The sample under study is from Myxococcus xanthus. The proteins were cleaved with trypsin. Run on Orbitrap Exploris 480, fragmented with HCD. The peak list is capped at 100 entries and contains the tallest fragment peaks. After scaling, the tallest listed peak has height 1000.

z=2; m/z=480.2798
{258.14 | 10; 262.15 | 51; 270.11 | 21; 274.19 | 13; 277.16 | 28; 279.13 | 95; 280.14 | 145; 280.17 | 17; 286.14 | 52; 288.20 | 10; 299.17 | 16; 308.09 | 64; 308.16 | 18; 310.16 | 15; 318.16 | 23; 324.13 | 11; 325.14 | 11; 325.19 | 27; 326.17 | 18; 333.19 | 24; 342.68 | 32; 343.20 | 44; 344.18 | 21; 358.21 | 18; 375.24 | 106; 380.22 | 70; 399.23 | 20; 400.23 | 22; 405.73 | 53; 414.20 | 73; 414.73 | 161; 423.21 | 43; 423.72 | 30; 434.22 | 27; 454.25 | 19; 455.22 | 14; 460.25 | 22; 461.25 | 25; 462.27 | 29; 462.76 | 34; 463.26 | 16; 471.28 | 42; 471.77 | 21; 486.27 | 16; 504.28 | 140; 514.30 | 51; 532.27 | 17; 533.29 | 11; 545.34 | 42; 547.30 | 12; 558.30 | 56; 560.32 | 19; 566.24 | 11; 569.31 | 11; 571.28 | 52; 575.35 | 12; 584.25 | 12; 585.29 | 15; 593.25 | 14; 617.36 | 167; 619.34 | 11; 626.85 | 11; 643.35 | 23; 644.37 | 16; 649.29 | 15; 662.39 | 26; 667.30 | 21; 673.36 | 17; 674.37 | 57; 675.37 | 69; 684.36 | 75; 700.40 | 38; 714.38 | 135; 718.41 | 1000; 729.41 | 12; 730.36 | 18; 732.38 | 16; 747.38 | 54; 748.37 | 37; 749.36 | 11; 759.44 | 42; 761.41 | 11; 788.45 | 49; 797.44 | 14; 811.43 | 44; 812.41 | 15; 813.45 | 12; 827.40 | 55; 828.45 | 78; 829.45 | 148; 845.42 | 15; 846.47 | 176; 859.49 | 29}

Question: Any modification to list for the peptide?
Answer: No, none to report.

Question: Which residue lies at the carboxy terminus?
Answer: Arginine, symbol R.

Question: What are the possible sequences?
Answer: IQTLELSR
Estimated confidence: very strong
Not ruled out: none

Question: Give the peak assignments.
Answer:
m/z 718.41: y6
m/z 846.47: y7
m/z 617.36: y5
m/z 414.73: y7-18^2
m/z 829.45: y7-17
m/z 504.28: y4
m/z 375.24: y3
m/z 828.45: y7-18
m/z 262.15: y2
m/z 343.20: b3
m/z 471.28: p-18^2
m/z 700.40: y6-18
m/z 325.19: b3-18
m/z 471.77: p-17^2
m/z 344.18: internal-TLE
m/z 326.17: b3-17
m/z 358.21: y3-17
m/z 486.27: y4-18

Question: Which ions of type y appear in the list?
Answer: y2, y3, y4, y5, y6 and y7.

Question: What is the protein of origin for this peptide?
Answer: Uncharacterized protein (HNV28_24490, A0A7Y4ILG0), residues 658 to 665; number of other genes with the same peptide: 2.